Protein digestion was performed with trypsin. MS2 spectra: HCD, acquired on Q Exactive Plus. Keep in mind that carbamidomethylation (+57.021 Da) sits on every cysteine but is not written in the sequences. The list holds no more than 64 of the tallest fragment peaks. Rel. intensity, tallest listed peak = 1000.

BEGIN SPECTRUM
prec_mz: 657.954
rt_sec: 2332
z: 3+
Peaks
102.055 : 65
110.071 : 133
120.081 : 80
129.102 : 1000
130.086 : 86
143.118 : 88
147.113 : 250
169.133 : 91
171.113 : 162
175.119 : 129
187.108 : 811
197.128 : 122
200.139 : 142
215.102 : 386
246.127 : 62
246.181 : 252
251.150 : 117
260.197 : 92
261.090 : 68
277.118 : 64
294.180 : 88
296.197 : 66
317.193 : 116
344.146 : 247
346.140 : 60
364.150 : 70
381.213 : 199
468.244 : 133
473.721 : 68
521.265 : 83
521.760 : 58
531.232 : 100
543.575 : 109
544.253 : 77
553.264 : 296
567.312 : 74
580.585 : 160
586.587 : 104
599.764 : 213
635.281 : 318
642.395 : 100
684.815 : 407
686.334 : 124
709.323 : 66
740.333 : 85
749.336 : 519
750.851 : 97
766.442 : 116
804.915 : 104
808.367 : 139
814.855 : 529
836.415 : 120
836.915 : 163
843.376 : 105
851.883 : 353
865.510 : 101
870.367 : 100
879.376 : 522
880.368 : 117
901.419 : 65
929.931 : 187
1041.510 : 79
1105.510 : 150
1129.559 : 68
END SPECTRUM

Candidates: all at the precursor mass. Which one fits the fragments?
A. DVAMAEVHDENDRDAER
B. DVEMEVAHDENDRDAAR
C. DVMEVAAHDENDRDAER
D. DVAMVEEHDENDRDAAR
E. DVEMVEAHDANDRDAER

Candidate B: DVEMEVAHDENDRDAAR.

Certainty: secure
Fragment assignments: imm E at 102.055 | imm H at 110.071 | int VA-CO at 143.118 | int VA at 171.113 | y1 at 175.119 | a2 at 187.108 | b2 at 215.102 | int EM at 261.090 | y3 at 317.193 | b3 at 344.146 | y8^2 at 473.721 | y9^2 at 531.232 | y14^3 at 543.575 | y15^3 at 586.587 | y10^2 at 599.764 | y11^2 at 635.281 | y12^2 at 684.815 | y13-H2O^2 at 740.333 | y13^2 at 749.336 | y14^2 at 814.855 | y15-H2O^2 at 870.367 | y15^2 at 879.376